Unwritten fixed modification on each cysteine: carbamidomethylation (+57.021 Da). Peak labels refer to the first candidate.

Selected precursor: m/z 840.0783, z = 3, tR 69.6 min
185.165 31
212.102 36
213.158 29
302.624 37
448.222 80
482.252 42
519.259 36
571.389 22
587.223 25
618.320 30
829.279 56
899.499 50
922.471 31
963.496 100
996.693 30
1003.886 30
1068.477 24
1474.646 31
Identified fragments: 448.222 is y4; 519.259 is y5 +A; 963.496 is y9; 482.252 is y9^2; 213.158 is b2 +VL; 899.499 is y9-CH4SO; 185.165 is a2
Peptide matches:
1) VLDEVHDLM[Oxidation]ETSGLPTFVAPM[Oxidation]GK, probability 60%
Neutral mass: 2517.213 Da

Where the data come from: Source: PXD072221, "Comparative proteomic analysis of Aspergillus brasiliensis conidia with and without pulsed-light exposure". In terms of species, the sample is from Aspergillus brasiliensis CBS 101740. Recorded for this sample: strain: CBS 101740; material: conidia; treatment: pulsed light; dose: 1.24 J/cm2. Proteolysis was carried out with trypsin. The instrument used was Q Exactive HF.